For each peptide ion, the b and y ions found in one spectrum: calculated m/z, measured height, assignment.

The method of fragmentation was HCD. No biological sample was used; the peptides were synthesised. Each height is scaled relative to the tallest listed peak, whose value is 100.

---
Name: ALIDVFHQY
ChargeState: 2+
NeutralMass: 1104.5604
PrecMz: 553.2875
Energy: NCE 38
x: [447.199,185.128,808.362,310.140,594.267,693.336,921.446,182.081,413.239,298.213]
relInt: [100,87,41,24,24,16,16,11,4,3]
assignment: ["y3","b2","y6","y2","y4","y5","y7","y1","b4","b3"]

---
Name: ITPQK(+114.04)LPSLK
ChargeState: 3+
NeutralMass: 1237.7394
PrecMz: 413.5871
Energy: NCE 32
x: [444.282,512.811,215.139,147.113,260.197,347.229,557.366,799.504,222.644,927.562,440.250,563.335,682.388,464.285,341.698]
relInt: [100,48,35,28,20,19,17,15,8,8,4,4,4,3,2]
assignment: ["y4","y8++","b2","y1","y2","y3","y5","y6","y4++","y7","b4","y9++","b5","y7++","b5++"]

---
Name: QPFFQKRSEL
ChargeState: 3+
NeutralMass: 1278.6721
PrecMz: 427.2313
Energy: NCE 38
x: [632.373,760.431,132.102,504.278,907.500,454.253,776.409,1054.568,574.796,373.187,527.788,510.275,316.690,388.708,226.119]
relInt: [100,80,46,46,32,22,15,13,12,7,7,6,4,4,2]
assignment: ["y5","y6","y1","y4","y7","y7++","b6","y8","b9++","b3","y8++","b8++","y5++","b6++","b2"]

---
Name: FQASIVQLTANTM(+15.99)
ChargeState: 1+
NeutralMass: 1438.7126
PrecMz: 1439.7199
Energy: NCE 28
x: [887.499,774.414,794.371,666.313,646.356,553.229,547.287,276.134,988.546,893.440,347.171,1059.583,267.101,381.144,452.181,434.203,1173.626,1274.674,166.053]
relInt: [100,80,72,59,56,53,52,50,48,37,35,31,27,26,22,21,19,17,8]
assignment: ["b8","b7","y7","y6","b6","y5","b5","b2","b9","y8","b3","b10","y2","y3","y4","b4","b11","b12","y1"]